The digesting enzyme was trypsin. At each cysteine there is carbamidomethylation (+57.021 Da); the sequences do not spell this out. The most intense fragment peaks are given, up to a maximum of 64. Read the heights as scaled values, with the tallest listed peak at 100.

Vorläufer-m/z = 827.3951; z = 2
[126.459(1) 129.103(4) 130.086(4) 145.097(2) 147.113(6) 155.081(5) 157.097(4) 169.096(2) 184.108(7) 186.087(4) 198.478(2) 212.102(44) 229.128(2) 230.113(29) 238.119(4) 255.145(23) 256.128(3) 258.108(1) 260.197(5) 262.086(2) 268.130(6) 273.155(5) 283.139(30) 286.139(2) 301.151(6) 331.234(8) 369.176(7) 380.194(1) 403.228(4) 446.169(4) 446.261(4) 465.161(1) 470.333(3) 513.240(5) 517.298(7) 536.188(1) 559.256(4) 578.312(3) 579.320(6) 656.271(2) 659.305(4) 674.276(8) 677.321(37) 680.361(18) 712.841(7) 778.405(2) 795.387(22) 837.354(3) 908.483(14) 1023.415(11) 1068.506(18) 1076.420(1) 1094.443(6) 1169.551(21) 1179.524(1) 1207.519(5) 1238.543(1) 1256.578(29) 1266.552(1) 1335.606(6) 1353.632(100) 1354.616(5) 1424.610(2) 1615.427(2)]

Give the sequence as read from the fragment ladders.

From precursor m/z 827.3951 and charge 2+, the neutral mass comes to 1652.776 Da.

y ions, from the C-terminus, starting at water plus a proton (19.018):
y1 147.113: +128.095 = K
y2 260.197: +113.084 = L/I
y3 331.234: +71.037 = A
y4 446.261: +115.027 = D
y5 517.298: +71.037 = A
y6 680.361: +163.063 = Y
y7 795.387: +115.026 = D
y9 1068.506: +273.119 = a gap, perhaps C(+57.02) + L/I, or S + W
y10 1169.551: +101.045 = T
y11 1256.578: +87.027 = S
y12 1353.632: +97.054 = P
MH+ - last y ion: 300.15 = a gap that this step does not resolve

b series, reading in from the N-terminus, initial value a proton (1.007):
b(n) 230.113: +229.106 = a gap, perhaps Q + T
b(n) 301.151: +71.038 = A

The steps fix [gap 229.106]APST[gap 273.119]DYADALK, where a mass stands for residues that they leave open. Mass does not tell L from I, so L stands for either.

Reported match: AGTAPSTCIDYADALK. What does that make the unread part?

The gap of 229.106 is AGT, calculated 229.106.
The gap of 273.119 is C[Carbamidomethyl]I, calculated 273.115.
Calculated mass 1652.772 Da; observed 1652.776 Da.

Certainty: almost certain
Annotated peaks: 129.103: y1-H2O, 130.086: y1-NH3, 147.113: y1, 169.096: internal AP, 212.102: b3-H2O, 230.113: b3, 238.119: internal APS-H2O, 256.128: internal APS, 258.108: internal ADA, 260.197: y2, 262.086: internal TC, 268.130: internal PST-H2O, 273.155: a4, 283.139: b4-H2O, 286.139: internal PST, 301.151: b4, 331.234: y3, 380.194: b5-H2O, 446.169: internal PSTC, 446.261: y4, 465.161: internal DYAD, 517.298: y5, 559.256: internal PSTCI, 674.276: internal PSTCID, 677.321: y12^2, 680.361: y6, 712.841: y13^2, 795.387: y7, 1068.506: y9, 1169.551: y10, 1256.578: y11, 1353.632: y12